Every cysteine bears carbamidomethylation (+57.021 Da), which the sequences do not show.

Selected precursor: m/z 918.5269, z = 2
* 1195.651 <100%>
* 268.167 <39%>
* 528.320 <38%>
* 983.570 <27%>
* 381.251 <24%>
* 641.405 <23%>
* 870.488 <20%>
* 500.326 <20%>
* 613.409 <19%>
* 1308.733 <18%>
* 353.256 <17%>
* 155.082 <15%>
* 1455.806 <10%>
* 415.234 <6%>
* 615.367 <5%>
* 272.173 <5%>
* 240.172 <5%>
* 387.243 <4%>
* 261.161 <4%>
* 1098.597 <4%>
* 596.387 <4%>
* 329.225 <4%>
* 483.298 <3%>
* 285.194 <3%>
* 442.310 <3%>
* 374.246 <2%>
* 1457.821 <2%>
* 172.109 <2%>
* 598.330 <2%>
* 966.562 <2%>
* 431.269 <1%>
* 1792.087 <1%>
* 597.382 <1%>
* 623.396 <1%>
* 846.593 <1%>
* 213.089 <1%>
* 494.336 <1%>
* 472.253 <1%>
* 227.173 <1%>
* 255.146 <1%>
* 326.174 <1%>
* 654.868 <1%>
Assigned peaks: 272.173 y2 +PR, 615.367 y5 +PFV, 870.488 y8 +PSA, 983.570 y9 +L, 1098.597 y10 +D, 1195.651 y11 +P, 598.330 y11++, 1308.733 y12 +L, 654.868 y12++, 1455.806 y13 +F, 155.082 b2 +PG, 268.167 b3 +L, 381.251 b4 +L, 528.320 b5 +F, 641.405 b6 +L, 966.562 b9 +PDL, 255.146 y2-NH3, 623.396 b6-H2O, 240.172 a3, 353.256 a4, 500.326 a5, 613.409 a6, 213.089 internal PD, 261.161 internal LF, 326.174 internal LPD, 374.246 internal LLF, 415.234 internal APFV, 431.269 internal GLLF
Interpretation: PGLLFLPDLPSAPFVPR
Posterior probability: 99%
Formula: C90H138N20O21
Error: +2.6 ppm
Explained intensity: 93%
Bonds covered: 10 of 16
Organism: Homo sapiens

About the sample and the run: organism=Homo sapiens. The peptides result from digestion with trypsin. Ions fragmented via HCD.